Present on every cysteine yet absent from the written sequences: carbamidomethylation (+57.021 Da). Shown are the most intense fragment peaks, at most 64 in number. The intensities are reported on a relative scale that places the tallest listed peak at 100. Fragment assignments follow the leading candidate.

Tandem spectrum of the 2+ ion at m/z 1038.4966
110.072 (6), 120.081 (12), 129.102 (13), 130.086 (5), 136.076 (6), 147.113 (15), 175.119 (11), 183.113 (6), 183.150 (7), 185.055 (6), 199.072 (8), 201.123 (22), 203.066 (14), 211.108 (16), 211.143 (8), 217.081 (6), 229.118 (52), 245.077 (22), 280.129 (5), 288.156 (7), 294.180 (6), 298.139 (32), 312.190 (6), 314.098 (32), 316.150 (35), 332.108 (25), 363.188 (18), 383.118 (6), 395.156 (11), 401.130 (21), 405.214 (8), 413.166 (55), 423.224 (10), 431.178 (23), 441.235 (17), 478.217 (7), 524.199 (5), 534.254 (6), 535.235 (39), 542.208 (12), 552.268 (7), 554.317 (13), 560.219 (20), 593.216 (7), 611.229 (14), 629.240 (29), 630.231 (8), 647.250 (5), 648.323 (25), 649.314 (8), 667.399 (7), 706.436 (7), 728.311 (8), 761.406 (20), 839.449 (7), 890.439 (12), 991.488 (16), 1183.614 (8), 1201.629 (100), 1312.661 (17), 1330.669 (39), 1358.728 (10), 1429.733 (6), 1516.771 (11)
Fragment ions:
- 147.113: y1 +K
- 363.188: y3 +SE
- 478.217: y4 +D
- 535.235: y5 +G
- 648.323: y6 +L
- 761.406: y7 +I
- 890.439: y8 +E
- 991.488: y9 +T
- 1201.629: y11 +PL
- 1330.669: y12 +E
- 1429.733: y13 +V
- 1516.771: y14 +S
- 229.118: b2 +(+27.99)-SL
- 316.150: b3 +S
- 431.178: b4 +D
- 560.219: b5 +E
- 647.250: b6 +S
- 129.102: y1-H2O
- 130.086: y1-NH3
- 1183.614: y11-H2O
- 1312.661: y12-H2O
- 211.108: b2-H2O
- 298.139: b3-H2O
- 413.166: b4-H2O
- 542.208: b5-H2O
- 629.240: b6-H2O
- 728.311: b7-H2O
- 201.123: a2
- 288.156: a3
- 183.150: internal PL-CO
- 185.055: internal SD-H2O
- 199.072: internal ES-H2O
- 203.066: internal SD
- 211.143: internal PL
- 217.081: internal ES
- 245.077: internal DE
- 294.180: internal PLT-H2O
- 312.190: internal PLT
- 314.098: internal SDE-H2O
- 332.108: internal SDE
- 441.235: internal EPLT
- 554.317: internal PLTEI
- 667.399: internal PLTEIL
Sequence: (+27.99)-SLSDESVEPLTEILGDSEK
Confidence: 90%
Mods: formylation on the N-terminus | Chemical formula: C87H142N20O38 | Calculated monoisotopic mass: 2074.9794 Da | Error: -0.4 ppm | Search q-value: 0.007 | Neutral mass: 2074.979 Da | Stretches of unproven order: S1-L2, P9-L10, S17-E18

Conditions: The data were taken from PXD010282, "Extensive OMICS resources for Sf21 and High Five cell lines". Organisms in this study: Spodoptera frugiperda and Trichoplusia ni. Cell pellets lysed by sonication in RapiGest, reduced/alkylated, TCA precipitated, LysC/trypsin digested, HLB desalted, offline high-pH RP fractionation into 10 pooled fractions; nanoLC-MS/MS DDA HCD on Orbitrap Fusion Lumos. Proteolysis was carried out with trypsin. Processing: isotope clusters collapsed and converted to charge 1; other peaks left as measured.